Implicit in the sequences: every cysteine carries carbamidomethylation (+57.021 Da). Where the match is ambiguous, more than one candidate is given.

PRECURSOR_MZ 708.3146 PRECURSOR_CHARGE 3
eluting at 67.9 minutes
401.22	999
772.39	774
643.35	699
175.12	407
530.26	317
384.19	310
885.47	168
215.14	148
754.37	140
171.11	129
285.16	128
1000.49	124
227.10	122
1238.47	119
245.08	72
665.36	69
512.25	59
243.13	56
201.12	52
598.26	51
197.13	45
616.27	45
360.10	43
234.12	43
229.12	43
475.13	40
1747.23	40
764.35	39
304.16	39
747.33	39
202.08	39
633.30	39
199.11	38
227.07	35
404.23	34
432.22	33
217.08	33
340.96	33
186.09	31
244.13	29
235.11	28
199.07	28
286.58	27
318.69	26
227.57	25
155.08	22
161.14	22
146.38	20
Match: VANFSNMDEDDIELEPER (99%)
Modified residues: none
Protein: Chromodomain-helicase-DNA-binding protein 1 (CHD1, O14646)
Organism: Homo sapiens
Precursor neutral mass: 2121.922 Da
Order taken from the database: V1-A2, S5-N6, D8-D10
Peaks accounted for: 171.11: b2; 175.12: y1; 186.09: internal-AN; 199.11: internal-EP-CO; 201.12: internal-DI-CO; 202.08: internal-SN; 215.14: internal-IE-CO; 217.08: internal-DE-CO; 227.07: internal-DE-H2O; 227.10: internal-EP; 229.12: internal-DI; 235.11: internal-FS; 243.13: internal-IE; 245.08: internal-DE; 285.16: b3; 304.16: y2; 360.10: internal-DED; 384.19: y3-NH3; 401.22: y3; 404.23: a4; 432.22: b4; 475.13: internal-DEDD; 512.25: y4-H2O; 530.26: y4; 616.27: b6-NH3; 633.30: b6; 643.35: y5; 754.37: y6-H2O; 764.35: b7; 772.39: y6; 885.47: y7; 1000.49: y8; 1238.47: b11

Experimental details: Source species: Homo sapiens. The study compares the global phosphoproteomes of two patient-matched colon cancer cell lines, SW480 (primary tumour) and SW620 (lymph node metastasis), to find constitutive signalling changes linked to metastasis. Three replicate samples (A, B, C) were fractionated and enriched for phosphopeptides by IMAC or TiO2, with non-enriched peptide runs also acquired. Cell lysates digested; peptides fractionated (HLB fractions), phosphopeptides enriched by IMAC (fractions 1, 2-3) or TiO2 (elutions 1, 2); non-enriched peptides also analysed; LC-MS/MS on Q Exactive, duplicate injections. Sample details: material: cultured colon cancer cells; method: Q Exactive LC-MS/MS. The protein sample was treated with trypsin for digestion. Dissociation method: HCD.